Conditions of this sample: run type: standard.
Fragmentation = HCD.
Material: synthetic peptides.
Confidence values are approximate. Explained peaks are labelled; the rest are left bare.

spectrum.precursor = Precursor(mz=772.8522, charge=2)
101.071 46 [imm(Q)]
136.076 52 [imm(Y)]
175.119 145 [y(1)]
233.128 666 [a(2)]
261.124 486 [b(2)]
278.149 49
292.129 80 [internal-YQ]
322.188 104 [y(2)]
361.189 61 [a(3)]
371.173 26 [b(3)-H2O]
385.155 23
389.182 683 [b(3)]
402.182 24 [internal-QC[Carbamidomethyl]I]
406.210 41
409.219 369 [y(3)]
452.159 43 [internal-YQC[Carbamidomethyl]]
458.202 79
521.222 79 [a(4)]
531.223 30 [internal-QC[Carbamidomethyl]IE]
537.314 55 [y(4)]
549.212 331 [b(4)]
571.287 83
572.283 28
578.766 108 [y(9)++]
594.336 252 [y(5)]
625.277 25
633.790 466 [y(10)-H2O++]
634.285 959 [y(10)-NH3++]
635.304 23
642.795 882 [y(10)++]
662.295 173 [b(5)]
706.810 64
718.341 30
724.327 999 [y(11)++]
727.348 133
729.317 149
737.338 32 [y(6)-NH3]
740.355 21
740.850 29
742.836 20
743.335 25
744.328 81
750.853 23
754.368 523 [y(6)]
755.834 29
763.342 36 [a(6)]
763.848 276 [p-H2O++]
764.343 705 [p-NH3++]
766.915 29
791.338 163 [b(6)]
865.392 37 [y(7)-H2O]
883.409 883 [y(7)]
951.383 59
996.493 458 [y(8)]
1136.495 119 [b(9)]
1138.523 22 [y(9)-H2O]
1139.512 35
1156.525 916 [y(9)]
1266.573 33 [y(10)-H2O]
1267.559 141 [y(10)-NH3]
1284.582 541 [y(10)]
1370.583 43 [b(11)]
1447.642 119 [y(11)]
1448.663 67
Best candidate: PYQC[Carbamidomethyl]IEC[Carbamidomethyl]GKSFR
Confidence: very high
Modified residues: carbamidomethylation on C4 and carbamidomethylation on C7 | Calculated monoisotopic mass: 1543.6912 Da | Matched intensity: 91% | Backbone bonds with an ion: 11 of 11